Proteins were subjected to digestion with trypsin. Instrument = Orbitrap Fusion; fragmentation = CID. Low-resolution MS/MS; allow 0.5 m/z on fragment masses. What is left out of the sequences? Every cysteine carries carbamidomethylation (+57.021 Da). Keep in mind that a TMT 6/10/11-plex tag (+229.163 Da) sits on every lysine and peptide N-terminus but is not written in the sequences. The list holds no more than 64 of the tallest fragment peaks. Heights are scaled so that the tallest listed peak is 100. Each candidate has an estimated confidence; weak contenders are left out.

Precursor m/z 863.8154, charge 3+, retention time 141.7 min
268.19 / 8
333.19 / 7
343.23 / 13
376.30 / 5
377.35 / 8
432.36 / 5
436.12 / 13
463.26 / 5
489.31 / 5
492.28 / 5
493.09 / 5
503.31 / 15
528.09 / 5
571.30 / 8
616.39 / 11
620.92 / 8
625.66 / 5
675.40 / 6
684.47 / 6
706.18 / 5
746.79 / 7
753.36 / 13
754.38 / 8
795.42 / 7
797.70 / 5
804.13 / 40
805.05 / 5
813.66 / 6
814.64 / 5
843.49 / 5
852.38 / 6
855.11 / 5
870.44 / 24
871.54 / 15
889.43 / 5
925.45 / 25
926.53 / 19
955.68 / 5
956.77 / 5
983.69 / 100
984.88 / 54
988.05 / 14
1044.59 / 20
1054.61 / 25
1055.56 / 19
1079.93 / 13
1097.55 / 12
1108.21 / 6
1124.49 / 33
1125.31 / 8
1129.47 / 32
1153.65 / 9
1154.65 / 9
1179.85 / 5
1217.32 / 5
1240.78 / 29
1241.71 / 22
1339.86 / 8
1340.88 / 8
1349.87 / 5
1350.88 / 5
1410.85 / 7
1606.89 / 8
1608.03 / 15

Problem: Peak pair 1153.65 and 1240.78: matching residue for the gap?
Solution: Subtraction gives 87.13, which matches the residue mass of serine (S) (87.03).

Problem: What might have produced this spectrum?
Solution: LPMIEGIPVAVSVEGDHIAVGTR
Conf.: 0.99

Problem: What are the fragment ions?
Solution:
y3: 333.19
b1: 343.23
y7^2: 377.35
y4: 432.36
y9^2: 463.26
y5: 503.31
b3: 571.30
y6: 616.39
y12^2: 620.92
b11^2: 675.40
b4: 684.47
y14^2: 706.18
y7: 753.36
y7 13C: 754.38
y16^2: 804.13
b5: 813.66
b6: 870.44
b6 13C: 871.54
y9: 925.45
y9 13C: 926.53
a7: 955.68
b7: 983.69
b7 13C: 984.88
y10: 1054.61
y10 13C: 1055.56
b19^2: 1079.93
y22^2: 1124.49
b20^2: 1129.47
y11: 1153.65
b9: 1179.85
y12: 1240.78
y12 13C: 1241.71
y13: 1339.86
y13 13C: 1340.88
b11: 1349.87
b11 13C: 1350.88
y14: 1410.85
y16: 1606.89